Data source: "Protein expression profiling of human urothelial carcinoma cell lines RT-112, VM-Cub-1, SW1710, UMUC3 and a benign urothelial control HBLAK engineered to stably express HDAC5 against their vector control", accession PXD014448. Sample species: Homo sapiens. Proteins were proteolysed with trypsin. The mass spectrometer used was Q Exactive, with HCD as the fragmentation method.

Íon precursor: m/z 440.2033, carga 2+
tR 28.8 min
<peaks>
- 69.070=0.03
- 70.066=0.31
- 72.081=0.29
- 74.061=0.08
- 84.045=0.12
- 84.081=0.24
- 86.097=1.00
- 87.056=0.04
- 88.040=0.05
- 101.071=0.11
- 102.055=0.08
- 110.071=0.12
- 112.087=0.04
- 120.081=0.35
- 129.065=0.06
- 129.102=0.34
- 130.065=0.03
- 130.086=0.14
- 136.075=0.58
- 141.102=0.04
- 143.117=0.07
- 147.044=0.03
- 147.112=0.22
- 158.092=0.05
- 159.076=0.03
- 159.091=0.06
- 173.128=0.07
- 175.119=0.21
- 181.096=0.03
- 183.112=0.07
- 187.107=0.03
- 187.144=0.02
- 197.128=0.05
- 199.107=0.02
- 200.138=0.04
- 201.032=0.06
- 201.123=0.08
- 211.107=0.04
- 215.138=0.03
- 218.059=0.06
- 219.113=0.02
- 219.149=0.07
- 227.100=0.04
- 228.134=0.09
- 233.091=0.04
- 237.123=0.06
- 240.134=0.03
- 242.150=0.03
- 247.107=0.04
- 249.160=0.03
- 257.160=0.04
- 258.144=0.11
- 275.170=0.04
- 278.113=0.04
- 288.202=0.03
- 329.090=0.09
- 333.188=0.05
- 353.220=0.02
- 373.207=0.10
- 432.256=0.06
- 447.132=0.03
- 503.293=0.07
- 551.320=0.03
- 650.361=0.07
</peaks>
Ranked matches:
- C(pyrocam)GQYIQK (50%)
Fragment ions: 86.097 imm. L/I, 136.075 imm. Y, 129.102 y1-H2O, 84.081 imm. K-NH3, 147.112 y1, 130.086 y1-NH3, 84.045 imm. Q-NH3, 258.144 y2-NH3, 101.071 imm. Q, 329.090 b3, 201.032 b2, 257.160 y2-H2O, 275.170 y2, 551.320 y4